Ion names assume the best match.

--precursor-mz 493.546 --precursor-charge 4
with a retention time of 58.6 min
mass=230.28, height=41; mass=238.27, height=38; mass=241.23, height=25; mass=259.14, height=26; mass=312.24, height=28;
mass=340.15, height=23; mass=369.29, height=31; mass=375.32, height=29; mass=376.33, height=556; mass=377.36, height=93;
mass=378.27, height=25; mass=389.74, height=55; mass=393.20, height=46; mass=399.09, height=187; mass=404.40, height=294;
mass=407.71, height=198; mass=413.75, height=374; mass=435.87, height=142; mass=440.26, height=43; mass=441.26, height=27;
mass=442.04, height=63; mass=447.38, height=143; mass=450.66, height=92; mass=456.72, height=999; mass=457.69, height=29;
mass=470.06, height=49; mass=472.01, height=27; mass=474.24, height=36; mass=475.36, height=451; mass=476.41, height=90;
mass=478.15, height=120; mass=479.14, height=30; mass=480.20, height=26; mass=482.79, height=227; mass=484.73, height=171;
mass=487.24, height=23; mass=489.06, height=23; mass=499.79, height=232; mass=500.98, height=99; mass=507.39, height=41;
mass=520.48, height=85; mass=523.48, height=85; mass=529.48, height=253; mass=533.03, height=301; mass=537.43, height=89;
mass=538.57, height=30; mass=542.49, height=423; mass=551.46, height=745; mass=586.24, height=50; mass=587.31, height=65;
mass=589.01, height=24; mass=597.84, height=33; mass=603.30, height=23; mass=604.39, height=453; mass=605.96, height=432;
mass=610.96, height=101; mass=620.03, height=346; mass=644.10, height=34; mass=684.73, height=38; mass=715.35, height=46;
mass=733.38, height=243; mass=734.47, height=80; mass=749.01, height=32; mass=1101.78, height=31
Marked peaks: b10^3 at 456.72 | b8^2 at 551.46 | y1 at 376.33 | y3 at 604.39 | y2 at 475.36 | b8-H2O^2 at 542.49 | b9^3 at 413.75 | b9^2 at 620.03 | b12^3 at 533.03 | y12^3 at 529.48 | y4 at 733.38 | b11^3 at 499.79 | y5^2 at 435.87 | b9-H2O^2 at 610.96 | y1 13C at 377.36 | y2 13C at 476.41 | y4 13C at 734.47 | y4-H2O at 715.35 | y2^2 at 238.27 | y9^2 at 644.10 | b11^2 at 749.01 | b8 at 1101.78
Top hit: [TMT6plex]-RVVTLTTTHEEVK[TMT6plex] (0.99)
Theoretical neutral mass: 1970.1566 Da; Share of listed intensity explained: 65%; Bonds covered: 7 of 12; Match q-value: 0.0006; Protein: 40S ribosomal protein S20 (PAPYR_1964, A0ABQ8UUI0); Residues: 96-108; Organism: Paratrimastix pyriformis; Precursor neutral mass: 1970.155 Da

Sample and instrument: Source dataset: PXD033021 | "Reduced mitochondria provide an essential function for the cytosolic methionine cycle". The sample analysed here came from Paratrimastix pyriformis. Experimental condition: material: cells; tmt channels: differential centrifugation subcellular fractions (LOPIT). Peptides were produced with trypsin as the protease. Instrument and fragmentation method: Orbitrap Fusion, CID. Fragment masses are of low resolution, good to about 0.5 m/z.